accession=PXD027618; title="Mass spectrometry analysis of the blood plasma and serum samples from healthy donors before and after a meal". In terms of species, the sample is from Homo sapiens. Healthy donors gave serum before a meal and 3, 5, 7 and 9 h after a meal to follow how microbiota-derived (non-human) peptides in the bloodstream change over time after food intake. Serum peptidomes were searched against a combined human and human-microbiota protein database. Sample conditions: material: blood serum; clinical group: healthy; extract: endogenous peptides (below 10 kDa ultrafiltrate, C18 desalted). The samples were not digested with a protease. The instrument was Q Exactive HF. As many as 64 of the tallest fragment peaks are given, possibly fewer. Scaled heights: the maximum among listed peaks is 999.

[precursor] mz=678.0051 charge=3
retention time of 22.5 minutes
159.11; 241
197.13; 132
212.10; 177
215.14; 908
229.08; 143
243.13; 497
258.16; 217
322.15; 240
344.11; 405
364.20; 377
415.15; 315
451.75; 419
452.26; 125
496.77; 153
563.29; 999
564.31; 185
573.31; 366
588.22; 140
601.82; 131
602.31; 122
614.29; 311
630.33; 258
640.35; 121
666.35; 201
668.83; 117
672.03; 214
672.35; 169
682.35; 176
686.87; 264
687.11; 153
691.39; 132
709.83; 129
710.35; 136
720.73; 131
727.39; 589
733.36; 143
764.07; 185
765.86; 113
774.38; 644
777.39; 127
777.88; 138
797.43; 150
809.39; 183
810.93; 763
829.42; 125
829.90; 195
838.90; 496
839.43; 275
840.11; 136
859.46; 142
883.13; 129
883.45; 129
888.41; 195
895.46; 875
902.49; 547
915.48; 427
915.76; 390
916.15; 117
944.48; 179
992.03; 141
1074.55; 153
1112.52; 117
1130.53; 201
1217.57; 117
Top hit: EILESEEKGDPNKPSGFR
Confidence in the match: 99%
Competing matches: none
PTMs: none
Molecular formula: C87H138N24O32
Precursor error: +1.3 ppm
Bonds covered: 9 of 17
Organism: Homo sapiens
What each peak is: 215.14: a(2); 243.13: b(2); 451.75: y(8)++; 563.29: y(5); 601.82: y(11)++; 614.29: b(11)++; 691.39: y(6); 765.86: y(14)-NH3++; 774.38: y(14)++; 829.90: y(15)-H2O++; 838.90: y(15)++; 902.49: y(8); 1074.55: y(10); 1112.52: b(10)-H2O; 1130.53: b(10)